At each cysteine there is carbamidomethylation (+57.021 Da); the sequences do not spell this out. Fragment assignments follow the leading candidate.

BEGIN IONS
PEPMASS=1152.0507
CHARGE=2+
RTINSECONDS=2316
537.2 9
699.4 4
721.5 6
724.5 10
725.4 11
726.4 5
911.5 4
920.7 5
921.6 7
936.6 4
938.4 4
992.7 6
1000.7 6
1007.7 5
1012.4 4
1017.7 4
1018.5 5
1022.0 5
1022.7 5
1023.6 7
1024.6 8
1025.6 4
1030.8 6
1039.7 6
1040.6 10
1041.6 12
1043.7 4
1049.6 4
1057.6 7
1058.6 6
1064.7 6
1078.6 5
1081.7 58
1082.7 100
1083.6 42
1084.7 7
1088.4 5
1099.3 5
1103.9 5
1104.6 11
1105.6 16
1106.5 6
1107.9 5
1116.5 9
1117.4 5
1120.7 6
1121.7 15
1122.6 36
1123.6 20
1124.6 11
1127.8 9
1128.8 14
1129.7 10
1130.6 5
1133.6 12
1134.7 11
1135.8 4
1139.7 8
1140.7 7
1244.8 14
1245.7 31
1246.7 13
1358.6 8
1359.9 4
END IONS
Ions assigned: 1245.7 [y12], 1246.7 [y12+i], 1041.6 [b10-NH3], 1040.6 [b10-H2O], 537.2 [y4], 1116.5 [y21^2], 1139.7 [b11-H2O], 1358.6 [y13], 921.6 [y8], 1140.7 [b11-H2O+i], 721.5 [y6], 699.4 [b7-H2O], 1049.6 [y10]
Candidates, best first:
1. ANQNSSN(deam)DLLVPGAAQ(deam)AIDQM(ox)K [unlikely]
2. ANQNSSNDLLVPGAAQ(deam)AIDQM(ox)K at M+1 [unlikely]
3. ANQN(deam)SSNDLLVPGAAQ(deam)AIDQM(ox)K [unlikely]
4. AN(deam)QNSSNDLLVPGAAQ(deam)AIDQM(ox)K [unlikely]
Measured neutral mass: 2302.087 Da

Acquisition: Sample: Bacillus subtilis subsp. subtilis str. 168. Recorded for this sample: strain: 168 trp+; material: cells (intracellular proteins); extract: Lys-C digest; method: LTQ Orbitrap Elite, CID. Fragmentation: CID. Fragments were measured at unit resolution, so match them within 0.5 m/z.